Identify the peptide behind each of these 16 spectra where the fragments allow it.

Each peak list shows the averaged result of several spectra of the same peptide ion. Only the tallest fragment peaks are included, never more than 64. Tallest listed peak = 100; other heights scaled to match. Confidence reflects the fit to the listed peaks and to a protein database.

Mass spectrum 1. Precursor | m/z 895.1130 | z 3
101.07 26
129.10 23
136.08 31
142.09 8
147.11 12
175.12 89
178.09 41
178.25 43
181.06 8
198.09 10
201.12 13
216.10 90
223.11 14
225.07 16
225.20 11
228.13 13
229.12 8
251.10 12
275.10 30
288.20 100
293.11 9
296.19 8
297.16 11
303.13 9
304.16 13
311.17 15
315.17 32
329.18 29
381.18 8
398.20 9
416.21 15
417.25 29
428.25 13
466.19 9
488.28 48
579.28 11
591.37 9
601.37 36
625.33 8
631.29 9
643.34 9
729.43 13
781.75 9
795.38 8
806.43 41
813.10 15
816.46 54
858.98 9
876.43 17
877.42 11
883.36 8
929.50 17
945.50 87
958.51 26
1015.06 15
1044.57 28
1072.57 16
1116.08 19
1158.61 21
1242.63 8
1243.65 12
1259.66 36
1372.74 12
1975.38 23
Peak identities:
101.07: Imm-Q
136.08: Imm-Y
175.12: y1
178.09: a1
198.09: int. SQ-H2O
201.12: int. LS
216.10: int. SQ
229.12: int. VE
275.10: b2-H2O
288.20: y2
293.11: b2
297.16: int. TNV-H2O
303.13: int. SSQ
311.17: int. SQL-H2O
315.17: int. TNV
329.18: int. SQL
416.21: int. SSQL
417.25: y3
428.25: int. ITNV
488.28: y4
601.37: y5
729.43: y6
816.46: y7
945.50: y8
1044.57: y9
1158.61: y10
1242.63: y11-NH3
1243.65: y11-NH3 M+1
1259.66: y11
1372.74: y12
ID: (ac)-YSSQLSQM(ox)QSLITNVESQLAEIR
Match confidence: 99%
Alternative assignments: none

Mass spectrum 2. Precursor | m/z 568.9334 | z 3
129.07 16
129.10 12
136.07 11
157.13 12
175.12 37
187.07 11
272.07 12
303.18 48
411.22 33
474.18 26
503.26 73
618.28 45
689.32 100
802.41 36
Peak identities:
175.12: y1
187.07: int. AD
272.07: b2-NH3
303.18: y2
503.26: y4
618.28: y5
689.32: y6
802.41: y7
ID: QC(cam)AELETAIADAEQR
Match confidence: 90%
Alternative assignments: none

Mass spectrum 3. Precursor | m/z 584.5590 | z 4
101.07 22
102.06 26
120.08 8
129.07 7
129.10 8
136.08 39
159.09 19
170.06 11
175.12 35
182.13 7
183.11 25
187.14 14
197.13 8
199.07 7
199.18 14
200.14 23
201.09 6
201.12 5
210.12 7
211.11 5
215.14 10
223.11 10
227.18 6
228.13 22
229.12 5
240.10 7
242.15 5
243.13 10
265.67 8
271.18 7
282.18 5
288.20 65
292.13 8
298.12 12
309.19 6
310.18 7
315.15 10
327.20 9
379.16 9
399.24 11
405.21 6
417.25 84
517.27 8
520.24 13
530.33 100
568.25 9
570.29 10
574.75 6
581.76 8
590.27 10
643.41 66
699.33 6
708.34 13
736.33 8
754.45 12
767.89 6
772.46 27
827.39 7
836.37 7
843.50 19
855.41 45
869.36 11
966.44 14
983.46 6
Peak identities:
101.07: a1
102.06: Imm-E
136.08: Imm-Y
175.12: y1
199.18: int. II-CO
200.14: a2
201.12: int. VE-CO
210.12: b2-H2O
211.11: b2-NH3
215.14: int. EI-CO
227.18: int. II
228.13: b2
229.12: int. VE
242.15: int. QL
243.13: int. EI
265.67: y4^2
271.18: y2-NH3
288.20: y2
292.13: int. YQ
309.19: b3-H2O
310.18: b3-NH3
327.20: b3
379.16: int. QSY
399.24: y3-H2O
417.25: y3
520.24: int. YQVE
530.33: y4
570.29: b6-H2O
643.41: y5
699.33: b7-H2O
754.45: y6-H2O
772.46: y6
827.39: b8-H2O
ID: QVVSSSEQLQSYQVEIIELR
Match confidence: 90%
Alternative assignments: none

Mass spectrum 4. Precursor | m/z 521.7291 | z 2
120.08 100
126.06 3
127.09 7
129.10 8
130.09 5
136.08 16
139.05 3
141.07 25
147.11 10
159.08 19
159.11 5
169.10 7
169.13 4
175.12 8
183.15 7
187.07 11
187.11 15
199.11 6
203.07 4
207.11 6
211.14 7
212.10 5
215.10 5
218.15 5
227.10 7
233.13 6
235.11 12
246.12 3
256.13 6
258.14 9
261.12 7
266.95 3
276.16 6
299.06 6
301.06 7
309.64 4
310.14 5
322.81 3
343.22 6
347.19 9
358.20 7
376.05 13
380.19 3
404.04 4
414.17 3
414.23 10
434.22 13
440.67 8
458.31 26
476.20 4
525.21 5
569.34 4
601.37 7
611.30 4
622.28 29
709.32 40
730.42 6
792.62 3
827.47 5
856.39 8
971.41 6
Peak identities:
120.08: Imm-F
129.10: y1-H2O
130.09: y1-NH3
147.11: y1
159.08: a2
187.07: b2
207.11: int. FS-CO
235.11: int. FS
258.14: y2-H2O
276.16: y2
347.19: y3
434.22: y4
622.28: y6
709.32: y7
856.39: y8
971.41: y9
ID: ADFSGMSAEK
Match confidence: 99%
Alternative assignments: none

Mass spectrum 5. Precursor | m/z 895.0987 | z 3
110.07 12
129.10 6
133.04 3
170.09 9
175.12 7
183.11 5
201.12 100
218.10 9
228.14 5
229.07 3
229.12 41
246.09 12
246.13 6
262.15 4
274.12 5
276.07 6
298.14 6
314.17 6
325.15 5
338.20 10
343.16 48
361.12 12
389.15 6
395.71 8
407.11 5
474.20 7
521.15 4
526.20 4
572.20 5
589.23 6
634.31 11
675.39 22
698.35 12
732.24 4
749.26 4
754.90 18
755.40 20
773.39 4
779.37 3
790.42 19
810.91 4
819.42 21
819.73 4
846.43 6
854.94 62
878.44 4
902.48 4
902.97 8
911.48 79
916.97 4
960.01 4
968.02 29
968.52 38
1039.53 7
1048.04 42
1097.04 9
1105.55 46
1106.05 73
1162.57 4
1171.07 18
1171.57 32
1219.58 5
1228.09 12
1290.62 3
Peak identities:
133.04: Imm-C(cam)
175.12: y1
201.12: a2
218.10: int. NM-CO
228.14: int. LN
229.12: b2
246.09: int. NM
246.13: int. C(cam)I-CO
262.15: y2
274.12: int. C(cam)I
276.07: int. DC(cam)
314.17: int. IAE
325.15: b3-H2O
338.20: y6^2
343.16: b3
361.12: int. NMD
389.15: int. DC(cam)I
395.71: y7^2
407.11: int. MDC(cam)
474.20: b4
521.15: int. NMDC(cam)
572.20: b5-NH3
589.23: b5
634.31: y11^2
675.39: y6
698.35: y12^2
732.24: b6-NH3
749.26: b6
754.90: y13^2
755.40: y13^2 M+1
773.39: y7-NH3
790.42: y7
810.91: y14-NH3^2
819.42: y14^2
846.43: y15-NH3^2
854.94: y15^2
902.48: y16-H2O^2
902.97: y16-NH3^2
911.48: y16^2
968.02: y17^2
968.52: y17^2 M+1
1039.53: y18-NH3^2
1048.04: y18^2
1097.04: y19-NH3^2
1105.55: y19^2
1106.05: y19^2 M+1
1162.57: y20-NH3^2
1171.07: y20^2
1171.57: y20^2 M+1
1219.58: y21-NH3^2
1228.09: y21^2
ID: DLNMDC(cam)IIAEIKAQYDDVASRSR
Match confidence: 99%
Alternative assignments: none
Protein match: Keratin, type II cuticular Hb5 (KRT85, P78386)

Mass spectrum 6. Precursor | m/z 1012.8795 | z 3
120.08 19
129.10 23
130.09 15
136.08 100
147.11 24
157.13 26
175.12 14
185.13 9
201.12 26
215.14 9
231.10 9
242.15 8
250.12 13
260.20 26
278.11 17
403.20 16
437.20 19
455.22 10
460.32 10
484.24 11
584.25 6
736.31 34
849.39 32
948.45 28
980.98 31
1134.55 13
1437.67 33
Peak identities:
120.08: Imm-F
129.10: y1-H2O
130.09: y1-NH3
136.08: Imm-Y
147.11: y1
260.20: y2
1437.67: b13
ID: FLPPPGYAPC(cam)HEAVLPRERLHLEPIK
Match confidence: 60%
Alternative assignments: none

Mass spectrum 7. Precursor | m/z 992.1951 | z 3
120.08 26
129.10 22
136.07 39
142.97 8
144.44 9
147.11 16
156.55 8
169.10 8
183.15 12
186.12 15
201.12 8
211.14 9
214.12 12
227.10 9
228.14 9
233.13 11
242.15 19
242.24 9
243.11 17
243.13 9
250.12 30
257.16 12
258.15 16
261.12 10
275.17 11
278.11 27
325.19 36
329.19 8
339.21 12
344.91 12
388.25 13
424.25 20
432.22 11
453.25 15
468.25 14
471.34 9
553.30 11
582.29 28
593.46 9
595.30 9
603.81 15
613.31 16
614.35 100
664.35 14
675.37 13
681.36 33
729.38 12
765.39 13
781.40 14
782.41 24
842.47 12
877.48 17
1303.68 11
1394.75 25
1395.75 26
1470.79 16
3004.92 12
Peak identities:
120.08: Imm-F
129.10: y1-H2O
136.07: Imm-Y
147.11: y1
186.12: y3-NH3^2
242.15: int. AGI
257.16: y2-H2O
258.15: y2-NH3
275.17: y2
329.19: int. AGIS
339.21: int. PIQ
388.25: y3
613.31: y12-H2O^2
782.41: y15-NH3^2
842.47: b8
1394.75: b12
1395.75: b12 M+1
ID: KLSLESALQYFNLSHSM(ox)AGISVPPIQK
Match confidence: 60%
Alternative assignments: none

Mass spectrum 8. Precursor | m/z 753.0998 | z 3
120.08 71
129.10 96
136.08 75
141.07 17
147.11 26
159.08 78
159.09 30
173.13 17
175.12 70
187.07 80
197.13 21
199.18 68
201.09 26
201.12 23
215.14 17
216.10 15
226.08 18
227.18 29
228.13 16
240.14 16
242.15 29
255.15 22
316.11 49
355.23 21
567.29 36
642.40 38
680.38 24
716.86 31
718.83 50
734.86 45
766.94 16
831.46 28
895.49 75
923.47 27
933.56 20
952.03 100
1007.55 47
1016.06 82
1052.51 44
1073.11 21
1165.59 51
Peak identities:
136.08: Imm-Y
173.13: int. IS-CO
175.12: y1
197.13: int. VP
199.18: a2
201.12: int. IS
227.18: b2
242.15: int. LQ
255.15: y2-NH3
355.23: b3
642.40: y6
766.94: y13^2
831.46: y14^2
895.49: y15^2
933.56: y8
952.03: y16^2
1007.55: y17-NH3^2
1016.06: y17^2
ID: LLQLQEQMRALYKAISVPR
Match confidence: 90%
Alternative assignments: none
Protein match: Desmoplakin (DSP, P15924)

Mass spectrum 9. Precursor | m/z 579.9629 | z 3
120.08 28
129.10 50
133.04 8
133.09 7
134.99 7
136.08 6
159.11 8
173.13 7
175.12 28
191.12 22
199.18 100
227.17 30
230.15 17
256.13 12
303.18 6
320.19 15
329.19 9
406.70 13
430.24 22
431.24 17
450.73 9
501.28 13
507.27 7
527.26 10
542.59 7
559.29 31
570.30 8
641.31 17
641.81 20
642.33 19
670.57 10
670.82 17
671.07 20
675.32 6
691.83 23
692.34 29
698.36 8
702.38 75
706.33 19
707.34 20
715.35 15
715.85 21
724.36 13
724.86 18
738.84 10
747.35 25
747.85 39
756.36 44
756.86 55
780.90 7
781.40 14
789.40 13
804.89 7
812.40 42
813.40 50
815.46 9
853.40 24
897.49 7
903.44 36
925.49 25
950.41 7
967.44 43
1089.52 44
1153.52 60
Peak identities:
120.08: Imm-F
175.12: y1
199.18: a2
227.17: b2
303.18: y2
431.24: y3
559.29: y4
641.31: y9^2
641.81: y9^2 M+1
642.33: y5-CH4SO
691.83: y10^2
692.34: y10^2 M+1
706.33: y5
724.36: y11-CH4SO^2
724.86: y11-CH4SO^2 M+1
747.35: y11-H2O^2
747.85: y11-H2O^2 M+1
756.36: y11^2
756.86: y11^2 M+1
789.40: y6-CH4SO
853.40: y6
903.44: y7-CH4SO
950.41: y7-NH3
967.44: y7
1089.52: y8-CH4SO
1153.52: y8
ID: LLETKWNFM(ox)QQQR
Match confidence: 99%
Alternative assignments: none
Protein match: Keratin, type II cuticular Hb2 (KRT82, Q9NSB4)

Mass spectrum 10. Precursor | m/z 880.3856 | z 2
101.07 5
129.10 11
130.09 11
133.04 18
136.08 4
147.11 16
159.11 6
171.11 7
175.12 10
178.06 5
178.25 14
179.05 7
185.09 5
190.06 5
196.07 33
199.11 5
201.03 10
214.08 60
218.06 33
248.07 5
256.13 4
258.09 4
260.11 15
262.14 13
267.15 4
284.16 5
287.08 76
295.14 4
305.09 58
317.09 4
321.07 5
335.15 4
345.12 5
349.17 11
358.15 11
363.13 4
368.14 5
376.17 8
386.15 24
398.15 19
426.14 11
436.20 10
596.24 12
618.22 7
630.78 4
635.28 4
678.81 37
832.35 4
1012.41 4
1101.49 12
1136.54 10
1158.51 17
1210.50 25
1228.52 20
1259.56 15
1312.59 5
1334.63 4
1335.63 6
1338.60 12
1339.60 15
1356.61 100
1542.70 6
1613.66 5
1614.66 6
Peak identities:
101.07: Imm-Q
133.04: a1
175.12: y1
256.13: int. GPT
426.14: int. HC(cam)Q
678.81: y11^2
1158.51: y9
1259.56: y10
1338.60: y11-H2O
1339.60: y11-H2O M+1
1356.61: y11
ID: C(cam)WGPTENHC(cam)QTLTR
Match confidence: 65%
Alternative assignments: C(cam)GWPTENHC(cam)QTLTR (25%)

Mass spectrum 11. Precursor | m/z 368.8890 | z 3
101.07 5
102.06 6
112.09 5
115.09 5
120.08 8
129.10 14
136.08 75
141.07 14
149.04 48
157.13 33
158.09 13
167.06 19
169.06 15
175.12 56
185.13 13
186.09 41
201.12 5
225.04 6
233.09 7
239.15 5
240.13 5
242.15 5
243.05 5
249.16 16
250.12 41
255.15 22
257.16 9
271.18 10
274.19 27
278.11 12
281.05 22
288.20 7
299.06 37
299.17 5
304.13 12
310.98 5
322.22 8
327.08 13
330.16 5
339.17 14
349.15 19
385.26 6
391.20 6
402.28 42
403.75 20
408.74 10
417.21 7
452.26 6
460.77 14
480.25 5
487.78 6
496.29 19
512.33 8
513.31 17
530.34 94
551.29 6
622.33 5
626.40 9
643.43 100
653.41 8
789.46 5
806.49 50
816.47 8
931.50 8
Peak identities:
101.07: Imm-Q
112.09: Imm-R-NH3
136.08: Imm-Y
157.13: a2
158.09: y1-NH3
175.12: y1
185.13: b2
186.09: int. AN
242.15: int. LQ
250.12: int. NY-CO
257.16: y2-NH3
271.18: a3
274.19: y2
278.11: int. NY
299.17: b3
322.22: y5^2
349.15: int. ANY
385.26: y3-NH3
391.20: int. NYL
402.28: y3
403.75: y6^2
452.26: y7-NH3^2
460.77: y7^2
487.78: y8-NH3^2
496.29: y8^2
512.33: y4-H2O
513.31: y4-NH3
530.34: y4
626.40: y5-NH3
643.43: y5
789.46: y6-NH3
806.49: y6
ID: LANYLQKVR
Match confidence: 99%
Alternative assignments: none
Protein match: Keratin, type I cytoskeletal 39 (KRT39, Q6A163)

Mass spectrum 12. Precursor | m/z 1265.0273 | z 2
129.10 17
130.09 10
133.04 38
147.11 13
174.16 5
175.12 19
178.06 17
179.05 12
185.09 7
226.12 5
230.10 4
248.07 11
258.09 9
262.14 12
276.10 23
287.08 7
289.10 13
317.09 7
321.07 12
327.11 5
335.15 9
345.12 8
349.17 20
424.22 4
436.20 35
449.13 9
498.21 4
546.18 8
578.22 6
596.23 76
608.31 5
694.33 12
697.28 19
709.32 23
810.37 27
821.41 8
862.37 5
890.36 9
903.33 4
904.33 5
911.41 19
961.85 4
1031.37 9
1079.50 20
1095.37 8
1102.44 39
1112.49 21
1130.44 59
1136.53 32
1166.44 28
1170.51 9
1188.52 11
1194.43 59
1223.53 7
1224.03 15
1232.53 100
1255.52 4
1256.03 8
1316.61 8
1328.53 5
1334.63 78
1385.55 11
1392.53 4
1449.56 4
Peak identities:
129.10: y1-H2O
130.09: y1-NH3
133.04: Imm-C(cam)
147.11: y1
226.12: int. GPA
262.14: y2
349.17: y3
424.22: int. PTGPA
436.20: y4
578.22: y5-H2O
596.23: y5
709.32: y6
810.37: y7
911.41: y8
1079.50: y10
1136.53: y11
1256.03: prec-H2O^2
1316.61: y13-H2O
1334.63: y13
ID: (ac)-DC(cam)C(cam)ASRGC(cam)SVPTGPATTIC(cam)SSDK
Match confidence: 99%
Alternative assignments: none
Protein match: Keratin-associated protein 3-3 (KRTAP3-3, Q9BYR6)

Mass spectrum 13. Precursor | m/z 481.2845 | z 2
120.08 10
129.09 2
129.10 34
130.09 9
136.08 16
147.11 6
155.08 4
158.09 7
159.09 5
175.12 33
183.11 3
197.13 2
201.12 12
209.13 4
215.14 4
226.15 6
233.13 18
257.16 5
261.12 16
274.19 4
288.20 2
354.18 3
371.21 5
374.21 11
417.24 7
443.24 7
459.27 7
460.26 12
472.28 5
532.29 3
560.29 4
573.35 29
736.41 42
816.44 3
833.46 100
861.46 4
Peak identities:
136.08: Imm-Y
158.09: y1-NH3
159.09: Imm-W
175.12: y1
209.13: b2-NH3
226.15: b2
233.13: int. PY-CO
257.16: y2-NH3
261.12: int. PY
274.19: y2
371.21: b3-H2O
374.21: int. PYL
417.24: y6^2
443.24: y3-NH3
460.26: y3
472.28: prec-H2O^2
560.29: int. PYLW
573.35: y4
736.41: y5
816.44: y6-NH3
833.46: y6
ID: KPYLWVR
Match confidence: 99%
Alternative assignments: none
Protein match: Kallikrein-9 (KLK9, Q9UKQ9)

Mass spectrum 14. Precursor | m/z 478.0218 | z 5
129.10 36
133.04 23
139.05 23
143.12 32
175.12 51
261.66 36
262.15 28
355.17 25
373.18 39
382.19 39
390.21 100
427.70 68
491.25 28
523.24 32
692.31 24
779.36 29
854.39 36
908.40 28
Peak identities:
133.04: Imm-C(cam)
175.12: y1
262.15: y2
373.18: y3-NH3
390.21: y3
427.70: b9^2
491.25: y4
523.24: y9^2
779.36: y7
854.39: b9
908.40: y8
ID: KGHGGLSC(cam)GLETSGHESNSTQSR
Match confidence: 90%
Alternative assignments: none
Protein match: Filaggrin-2 (FLG2, Q5D862)

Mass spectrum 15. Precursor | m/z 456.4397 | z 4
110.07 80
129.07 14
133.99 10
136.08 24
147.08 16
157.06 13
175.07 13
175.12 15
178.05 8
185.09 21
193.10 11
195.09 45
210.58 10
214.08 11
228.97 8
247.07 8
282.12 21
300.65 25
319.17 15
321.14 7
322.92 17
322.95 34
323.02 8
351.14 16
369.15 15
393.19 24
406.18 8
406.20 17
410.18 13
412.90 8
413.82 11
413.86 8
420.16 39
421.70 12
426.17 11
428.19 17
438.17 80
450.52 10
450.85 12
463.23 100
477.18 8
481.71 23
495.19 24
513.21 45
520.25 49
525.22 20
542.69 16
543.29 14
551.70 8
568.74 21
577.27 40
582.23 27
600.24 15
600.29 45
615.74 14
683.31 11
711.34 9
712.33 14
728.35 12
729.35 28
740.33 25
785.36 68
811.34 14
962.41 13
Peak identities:
110.07: Imm-H
175.12: y1
282.12: int. HGS
300.65: y6^2
319.17: y3
393.19: y8^2
406.20: y4
410.18: int. QHGS
463.23: y5
600.29: y6
728.35: y7
785.36: y8
ID: (ac)-QGSSAGSSSSC(cam)GQHGSGSR
Match confidence: 90%
Alternative assignments: none

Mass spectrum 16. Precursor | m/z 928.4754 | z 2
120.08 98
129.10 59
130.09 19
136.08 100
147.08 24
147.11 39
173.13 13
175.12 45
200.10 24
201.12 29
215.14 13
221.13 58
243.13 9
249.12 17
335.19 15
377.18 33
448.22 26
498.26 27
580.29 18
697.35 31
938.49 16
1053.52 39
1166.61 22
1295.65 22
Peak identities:
120.08: Imm-F
129.10: y1-H2O
130.09: y1-NH3
136.08: Imm-Y
147.11: y1
200.10: int. QA
215.14: int. LE-CO
221.13: a2
243.13: int. LE
249.12: b2
335.19: y3
377.18: b3
448.22: b4
498.26: y4
697.35: y6
938.49: y8
1053.52: y9
1166.61: y10
1295.65: y11
ID: TFQALEIDLQAQYSTK
Match confidence: 99%
Alternative assignments: none

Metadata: Taxonomy: Homo sapiens. Fragmentation technique: HCD.